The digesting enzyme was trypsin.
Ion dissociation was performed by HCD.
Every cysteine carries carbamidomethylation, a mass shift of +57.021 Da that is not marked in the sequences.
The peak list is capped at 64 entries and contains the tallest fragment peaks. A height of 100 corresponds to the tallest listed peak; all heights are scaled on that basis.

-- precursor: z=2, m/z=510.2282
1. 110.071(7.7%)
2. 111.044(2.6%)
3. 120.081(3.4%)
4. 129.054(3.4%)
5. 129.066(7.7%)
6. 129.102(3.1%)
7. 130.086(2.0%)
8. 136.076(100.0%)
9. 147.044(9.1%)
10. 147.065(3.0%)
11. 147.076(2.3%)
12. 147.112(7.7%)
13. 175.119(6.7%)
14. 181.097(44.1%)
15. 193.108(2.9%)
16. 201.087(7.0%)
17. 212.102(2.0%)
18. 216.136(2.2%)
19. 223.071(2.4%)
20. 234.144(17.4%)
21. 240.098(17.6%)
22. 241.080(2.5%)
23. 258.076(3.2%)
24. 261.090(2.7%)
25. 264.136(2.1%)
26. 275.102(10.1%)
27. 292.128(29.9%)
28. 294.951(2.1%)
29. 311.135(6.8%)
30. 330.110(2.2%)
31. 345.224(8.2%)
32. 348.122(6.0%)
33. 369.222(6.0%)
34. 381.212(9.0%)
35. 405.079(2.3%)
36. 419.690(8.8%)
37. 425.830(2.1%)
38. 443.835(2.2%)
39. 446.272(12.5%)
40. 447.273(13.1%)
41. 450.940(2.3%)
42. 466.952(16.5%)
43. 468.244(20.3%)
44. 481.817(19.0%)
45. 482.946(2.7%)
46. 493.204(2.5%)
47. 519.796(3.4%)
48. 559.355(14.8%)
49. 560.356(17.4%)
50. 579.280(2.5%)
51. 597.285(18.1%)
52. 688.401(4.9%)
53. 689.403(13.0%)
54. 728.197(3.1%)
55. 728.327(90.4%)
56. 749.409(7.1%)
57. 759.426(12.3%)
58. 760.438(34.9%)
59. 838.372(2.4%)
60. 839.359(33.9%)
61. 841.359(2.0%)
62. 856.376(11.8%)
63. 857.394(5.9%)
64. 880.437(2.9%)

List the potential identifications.
YQMESFSK (confidence 99%)

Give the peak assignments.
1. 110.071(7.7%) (none)
2. 111.044(2.6%) (none)
3. 120.081(3.4%) (immonium F)
4. 129.054(3.4%) (none)
5. 129.066(7.7%) (none)
6. 129.102(3.1%) (y1-H2O)
7. 130.086(2.0%) (y1-NH3)
8. 136.076(100.0%) (immonium Y)
9. 147.044(9.1%) (none)
10. 147.065(3.0%) (none)
11. 147.076(2.3%) (none)
12. 147.112(7.7%) (y1)
13. 175.119(6.7%) (none)
14. 181.097(44.1%) (none)
15. 193.108(2.9%) (none)
16. 201.087(7.0%) (none)
17. 212.102(2.0%) (none)
18. 216.136(2.2%) (y2-H2O)
19. 223.071(2.4%) (none)
20. 234.144(17.4%) (y2)
21. 240.098(17.6%) (none)
22. 241.080(2.5%) (none)
23. 258.076(3.2%) (none)
24. 261.090(2.7%) (int(ME))
25. 264.136(2.1%) (a2)
26. 275.102(10.1%) (b2-NH3)
27. 292.128(29.9%) (b2)
28. 294.951(2.1%) (none)
29. 311.135(6.8%) (none)
30. 330.110(2.2%) (int(MES-H2O))
31. 345.224(8.2%) (none)
32. 348.122(6.0%) (int(MES))
33. 369.222(6.0%) (none)
34. 381.212(9.0%) (y3)
35. 405.079(2.3%) (none)
36. 419.690(8.8%) (y7-H2O++)
37. 425.830(2.1%) (none)
38. 443.835(2.2%) (none)
39. 446.272(12.5%) (none)
40. 447.273(13.1%) (none)
41. 450.940(2.3%) (none)
42. 466.952(16.5%) (none)
43. 468.244(20.3%) (y4)
44. 481.817(19.0%) (none)
45. 482.946(2.7%) (none)
46. 493.204(2.5%) (none)
47. 519.796(3.4%) (none)
48. 559.355(14.8%) (none)
49. 560.356(17.4%) (none)
50. 579.280(2.5%) (y5-H2O)
51. 597.285(18.1%) (y5)
52. 688.401(4.9%) (none)
53. 689.403(13.0%) (none)
54. 728.197(3.1%) (none)
55. 728.327(90.4%) (y6)
56. 749.409(7.1%) (none)
57. 759.426(12.3%) (none)
58. 760.438(34.9%) (none)
59. 838.372(2.4%) (y7-H2O)
60. 839.359(33.9%) (y7-NH3)
61. 841.359(2.0%) (none)
62. 856.376(11.8%) (none)
63. 857.394(5.9%) (none)
64. 880.437(2.9%) (none)